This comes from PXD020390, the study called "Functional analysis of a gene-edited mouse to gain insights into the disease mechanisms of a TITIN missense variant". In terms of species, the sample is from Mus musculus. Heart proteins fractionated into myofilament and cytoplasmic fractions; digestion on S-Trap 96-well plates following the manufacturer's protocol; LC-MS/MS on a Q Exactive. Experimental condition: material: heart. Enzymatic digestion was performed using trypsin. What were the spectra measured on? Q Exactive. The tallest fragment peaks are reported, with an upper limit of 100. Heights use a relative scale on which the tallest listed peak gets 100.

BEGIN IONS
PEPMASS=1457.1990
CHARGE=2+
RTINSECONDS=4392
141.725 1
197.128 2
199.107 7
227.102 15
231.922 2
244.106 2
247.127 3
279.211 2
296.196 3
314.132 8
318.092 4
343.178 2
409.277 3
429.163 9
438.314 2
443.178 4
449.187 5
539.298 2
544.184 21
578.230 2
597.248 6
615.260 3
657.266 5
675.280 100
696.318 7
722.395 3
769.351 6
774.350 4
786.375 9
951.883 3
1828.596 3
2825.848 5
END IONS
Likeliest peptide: GWVSENIPVVITTEPTEDATVPESDDL - very likely
PTMs: none
Molecular formula: C127H197N29O49
Theoretical neutral mass: 2912.3815 Da
Precursor error: +0.7 ppm
Share of listed intensity explained: 86%
Bonds covered: 8 of 26
Species: Mus musculus
Order not fixed by the main ion series: G1-W2, S4-I7, P8-T20, S24-D25, D26-L27
Fragment assignments: 197.128 -> internal PV | 199.107 -> internal PT | 227.102 -> internal EP | 244.106 -> b2 | 247.127 -> y2 | 296.196 -> internal PVV | 314.132 -> internal PES | 318.092 -> internal SDD | 343.178 -> b3 | 409.277 -> internal IPVV | 429.163 -> internal PESD | 443.178 -> internal PTED | 449.187 -> y4 | 544.184 -> internal PESDD | 578.230 -> y5 | 615.260 -> internal PTEDAT | 657.266 -> y6-H2O | 675.280 -> y6 | 769.351 -> b7-NH3 | 774.350 -> y7 | 786.375 -> b7